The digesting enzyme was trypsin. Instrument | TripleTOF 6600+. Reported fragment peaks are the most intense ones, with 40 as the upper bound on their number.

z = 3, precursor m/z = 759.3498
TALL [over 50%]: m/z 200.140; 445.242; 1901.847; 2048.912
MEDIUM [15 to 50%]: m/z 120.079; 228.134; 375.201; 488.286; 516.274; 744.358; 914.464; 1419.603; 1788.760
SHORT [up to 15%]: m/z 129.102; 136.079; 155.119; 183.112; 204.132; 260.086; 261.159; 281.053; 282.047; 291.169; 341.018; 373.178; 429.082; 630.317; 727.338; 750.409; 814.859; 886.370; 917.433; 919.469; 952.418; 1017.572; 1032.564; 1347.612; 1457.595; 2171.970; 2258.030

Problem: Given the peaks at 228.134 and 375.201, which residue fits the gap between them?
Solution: The match is phenylalanine (F): gap 147.067, residue mass 147.068.

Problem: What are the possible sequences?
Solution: {"NLFLC[Carbamidomethyl]SGHSC[Carbamidomethyl]WGINNAPGSGK": "very high"}

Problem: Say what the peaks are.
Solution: {"120.079": "immonium F", "129.102": "y1-H2O", "200.140": "a2", "204.132": "y2", "228.134": "b2", "261.159": "LF internal", "291.169": "y3", "375.201": "b3", "445.242": "y5", "488.286": "b4", "516.274": "y6", "630.317": "y7", "727.338": "y8-NH3", "744.358": "y8", "814.859": "y16++", "886.370": "y17-NH3++", "914.464": "y10", "1347.612": "y13", "1419.603": "b12", "1788.760": "y17", "1901.847": "y18", "2048.912": "y19"}

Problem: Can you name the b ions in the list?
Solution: b2, b3, b4 and b12.